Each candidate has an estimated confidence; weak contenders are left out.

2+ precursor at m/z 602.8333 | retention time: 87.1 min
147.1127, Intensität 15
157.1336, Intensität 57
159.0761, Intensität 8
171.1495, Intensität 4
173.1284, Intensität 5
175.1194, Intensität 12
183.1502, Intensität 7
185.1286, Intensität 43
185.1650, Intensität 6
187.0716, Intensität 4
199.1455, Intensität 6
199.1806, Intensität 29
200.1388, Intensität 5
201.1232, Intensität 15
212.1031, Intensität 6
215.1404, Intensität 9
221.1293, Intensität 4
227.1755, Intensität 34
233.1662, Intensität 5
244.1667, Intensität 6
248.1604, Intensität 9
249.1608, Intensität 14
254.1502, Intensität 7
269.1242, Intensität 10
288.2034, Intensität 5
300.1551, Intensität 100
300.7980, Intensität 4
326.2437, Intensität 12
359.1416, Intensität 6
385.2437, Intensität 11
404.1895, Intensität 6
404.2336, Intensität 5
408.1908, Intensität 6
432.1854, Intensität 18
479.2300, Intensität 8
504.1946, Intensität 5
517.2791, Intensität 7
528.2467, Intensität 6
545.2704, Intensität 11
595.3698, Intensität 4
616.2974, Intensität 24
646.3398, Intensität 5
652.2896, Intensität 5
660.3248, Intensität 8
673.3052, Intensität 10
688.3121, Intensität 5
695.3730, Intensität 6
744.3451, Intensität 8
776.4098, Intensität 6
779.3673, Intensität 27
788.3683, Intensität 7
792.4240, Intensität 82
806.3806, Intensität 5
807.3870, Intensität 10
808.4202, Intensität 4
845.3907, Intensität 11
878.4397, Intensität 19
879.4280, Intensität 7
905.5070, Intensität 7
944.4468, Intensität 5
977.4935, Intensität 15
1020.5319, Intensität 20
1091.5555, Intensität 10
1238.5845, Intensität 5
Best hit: LADLPGNYITK, 99%
Modifications: none
Precursor error: +1.7 ppm
Explained intensity: 47%
Bonds covered: 6 of 10
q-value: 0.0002
Order not shown by the fragments: L1-A2, G6-I9
Identified fragments: 300.1551 is b3; 792.4240 is y7; 157.1336 is a2; 185.1286 is b2; 1020.5319 is y9; 432.1854 is int. PGNY; 147.1127 is y1; 545.2704 is int. PGNYI; 269.1242 is int. PGN; 248.1604 is y2; 215.1404 is int. IT; 159.0761 is int. AD-CO; 905.5070 is y8; 695.3730 is y6; 187.0716 is int. AD

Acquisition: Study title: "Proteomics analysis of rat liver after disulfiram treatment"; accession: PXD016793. The biological material was derived from Rattus norvegicus. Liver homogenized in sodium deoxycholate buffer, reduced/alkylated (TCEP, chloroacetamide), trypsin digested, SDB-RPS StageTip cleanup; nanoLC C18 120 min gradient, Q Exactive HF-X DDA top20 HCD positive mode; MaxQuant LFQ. The sample: strain: Sprague-Dawley; material: liver; treatment: none (standard diet alone); dose: 0 mg/kg body weight; medium: standard diet; time: 12 weeks. Enzymatic digestion was performed using trypsin. Fragmented using HCD.